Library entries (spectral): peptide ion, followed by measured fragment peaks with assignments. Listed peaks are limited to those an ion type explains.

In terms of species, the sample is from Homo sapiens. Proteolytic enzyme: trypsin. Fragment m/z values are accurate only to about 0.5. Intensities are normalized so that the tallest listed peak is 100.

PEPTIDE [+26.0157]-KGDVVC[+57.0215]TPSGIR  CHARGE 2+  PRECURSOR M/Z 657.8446
310.14 15 b3-NH3
327.21 26 b3
398.32 11 a4
409.27 18 b4-NH3
410.31 5 b4-NH3 isotope
426.25 24 b4
427.24 7 b4 isotope
512.36 10 y5-NH3
525.40 18 b5
529.37 37 y5
630.43 22 y6
648.68 46 p-H2O++
786.36 10 b7
790.39 100 y7
791.40 47 y7 isotope
889.45 80 y8
890.52 32 y8 isotope
988.55 51 y9
989.56 10 y9 isotope
1086.54 6 y10-NH3
1103.58 19 y10
1104.56 13 y10 isotope
1140.58 14 b11
1141.60 10 b11 isotope
1160.60 34 y11
1161.64 15 y11 isotope
Est. probability: 0.90

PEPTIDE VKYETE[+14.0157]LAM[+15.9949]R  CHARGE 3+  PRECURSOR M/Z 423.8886
136.00 2 imm. Y
197.03 5 y3++
253.64 32 y4++
311.36 6 b5++
316.16 13 y5-H2O++
322.16 15 y2
373.68 37 b6-H2O++
382.77 69 b6++
393.12 92 y3
394.13 22 y3 isotope
439.37 20 b7++
465.88 10 b8-H2O++
506.22 100 y4
507.26 18 y4 isotope
521.59 23 y8++
585.70 11 y9++
603.32 4 b5-H2O
621.33 6 b5
649.30 8 y5
746.38 4 b6-H2O
764.33 26 b6
765.45 10 b6 isotope
877.57 2 b7
Est. probability: 0.90